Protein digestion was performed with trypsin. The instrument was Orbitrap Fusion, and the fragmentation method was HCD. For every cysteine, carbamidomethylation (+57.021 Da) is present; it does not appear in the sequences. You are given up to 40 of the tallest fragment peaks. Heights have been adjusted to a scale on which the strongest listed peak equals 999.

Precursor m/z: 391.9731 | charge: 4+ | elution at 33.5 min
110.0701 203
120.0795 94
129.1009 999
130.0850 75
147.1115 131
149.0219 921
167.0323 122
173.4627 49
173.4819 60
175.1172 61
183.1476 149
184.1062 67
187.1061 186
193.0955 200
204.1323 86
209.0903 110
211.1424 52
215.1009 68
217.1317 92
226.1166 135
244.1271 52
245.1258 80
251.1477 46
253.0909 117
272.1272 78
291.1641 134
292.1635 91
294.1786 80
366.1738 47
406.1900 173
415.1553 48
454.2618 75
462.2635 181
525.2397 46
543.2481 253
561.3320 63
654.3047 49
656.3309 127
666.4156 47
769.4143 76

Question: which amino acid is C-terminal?
Lysine, symbol K.

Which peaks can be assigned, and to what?
H immonium (110.0701); y1-18 (129.1009); y1-17 (130.0850); y1 (147.1115); y2-17 (187.1061); y2 (204.1323); b2-18 (226.1166); b2 (244.1271); y5^2 (272.1272); y3 (291.1641); int. IHD (366.1738); y4 (406.1900); b4 (454.2618); y5-18 (525.2397); y5 (543.2481); y6 (656.3309); int. PLKDVI (666.4156); y7 (769.4143)

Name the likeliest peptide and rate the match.
DKPLKDVIIHDSGK
Estimated confidence: near certain, 99%

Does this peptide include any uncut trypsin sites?
1; cleavage was missed after K5.

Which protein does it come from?
DEP domain-containing protein 7 (H4Q32_018688, A0ABQ8LCX1), residues 786 to 799 (shared; other genes: 1).

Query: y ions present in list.
y1, y2, y3, y4, y5, y6 and y7.

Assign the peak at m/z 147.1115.
Ion y1 is the peak at m/z 147.1115: the last residue (K), charge 1+.